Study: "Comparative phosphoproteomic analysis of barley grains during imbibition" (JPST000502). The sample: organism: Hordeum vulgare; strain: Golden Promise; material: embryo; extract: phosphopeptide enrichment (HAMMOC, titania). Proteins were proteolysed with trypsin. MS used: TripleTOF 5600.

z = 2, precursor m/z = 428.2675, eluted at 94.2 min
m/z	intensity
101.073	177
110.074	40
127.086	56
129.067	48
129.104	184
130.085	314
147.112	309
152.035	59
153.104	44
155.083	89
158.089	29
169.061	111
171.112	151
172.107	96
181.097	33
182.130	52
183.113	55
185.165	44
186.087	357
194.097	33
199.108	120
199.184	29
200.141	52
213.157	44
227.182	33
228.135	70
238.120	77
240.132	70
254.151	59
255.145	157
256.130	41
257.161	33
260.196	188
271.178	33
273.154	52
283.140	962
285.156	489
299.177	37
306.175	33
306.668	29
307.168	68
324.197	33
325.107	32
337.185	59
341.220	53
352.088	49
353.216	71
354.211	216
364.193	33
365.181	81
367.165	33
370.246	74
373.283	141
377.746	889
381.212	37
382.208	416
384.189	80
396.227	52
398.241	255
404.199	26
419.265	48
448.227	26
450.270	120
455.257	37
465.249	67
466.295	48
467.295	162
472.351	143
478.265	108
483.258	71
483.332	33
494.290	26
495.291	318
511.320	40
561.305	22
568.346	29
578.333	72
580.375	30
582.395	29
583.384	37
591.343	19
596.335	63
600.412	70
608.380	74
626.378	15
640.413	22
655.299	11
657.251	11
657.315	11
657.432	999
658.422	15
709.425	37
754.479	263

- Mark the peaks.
  * 147.112 = y1
* 260.196 = y2
* 373.283 = y3
* 472.351 = y4
* 600.412 = y5
* 657.432 = y6
* 754.479 = y7
* 377.746 = y7^2+
* 199.108 = b2
* 256.130 = b3
* 384.189 = b4
* 483.258 = b5
* 596.335 = b6
* 709.425 = b7
* 129.104 = y1-H2O
* 130.085 = y1-NH3
* 583.384 = y5-NH3
* 181.097 = b2-H2O
* 238.120 = b3-H2O
* 367.165 = b4-NH3
* 465.249 = b5-H2O
* 578.333 = b6-H2O
* 171.112 = a2
* 228.135 = a3
* 568.346 = a6
* 419.265 = precursor-H2O^2+
* 127.086 = int PG-CO
* 155.083 = int PG
* 186.087 = int GQ
* 283.140 = int PGQ
* 285.156 = int GQV
* 341.220 = int QVL
* 382.208 = int PGQV
* 398.241 = int GQVL
* 495.291 = int PGQVL
* 608.380 = int PGQVLI

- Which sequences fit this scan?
  1. TPGQVLIK: 99%